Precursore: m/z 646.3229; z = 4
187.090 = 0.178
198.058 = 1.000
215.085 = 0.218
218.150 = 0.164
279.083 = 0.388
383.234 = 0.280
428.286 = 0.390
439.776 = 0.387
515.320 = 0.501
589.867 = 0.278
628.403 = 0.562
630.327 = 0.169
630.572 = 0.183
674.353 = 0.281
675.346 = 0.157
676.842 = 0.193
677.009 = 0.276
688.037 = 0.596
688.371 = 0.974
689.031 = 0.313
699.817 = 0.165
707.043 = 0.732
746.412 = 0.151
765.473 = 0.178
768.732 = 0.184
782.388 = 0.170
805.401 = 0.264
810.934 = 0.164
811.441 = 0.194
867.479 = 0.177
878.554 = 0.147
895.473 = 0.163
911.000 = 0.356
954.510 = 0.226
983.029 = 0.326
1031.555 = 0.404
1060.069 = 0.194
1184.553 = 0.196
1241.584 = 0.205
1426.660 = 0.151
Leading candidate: M[Oxidation]MGGAGPGSSLEARSPSDLHISPLAK 55%; else MM[Oxidation]GGAGPGSSLEARSPSDLHISPLAK 45%
Too few site-determining ions to place the modification firmly.
Source protein: Protein Wiz (WIZ, O95785) | Residues: 1113-1138 | Species: Homo sapiens
Assigned peaks for the leading candidate: 215.09 b2-CH4SO, 218.15 y2, 279.08 b2, 383.23 y7++, 428.29 y4, 439.78 y8++, 515.32 y5, 628.40 y6, 630.33 precursor-CH4SO++++, 630.57 precursor-CH4SO++++ isotope, 688.04 y20+++, 688.37 y20+++ isotope, 707.04 y21+++, 746.41 y14++, 765.47 y7, 768.73 y24+++, 810.93 y15++, 811.44 y15++ isotope, 867.48 y16++, 878.55 y8, 911.00 y17++, 954.51 y18++, 983.03 y19++, 1031.56 y20++, 1060.07 y21++

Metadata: Sample from Homo sapiens. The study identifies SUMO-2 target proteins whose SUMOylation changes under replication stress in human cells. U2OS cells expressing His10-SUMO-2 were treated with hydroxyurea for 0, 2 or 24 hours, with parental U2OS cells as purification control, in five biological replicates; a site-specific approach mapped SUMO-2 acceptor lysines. The sample: strain: U2OS; treatment: hydroxyurea; time: 24 h; extract: His10-SUMO-2 conjugate purification (denaturing). Proteolytic enzyme: trypsin. The method of fragmentation was HCD.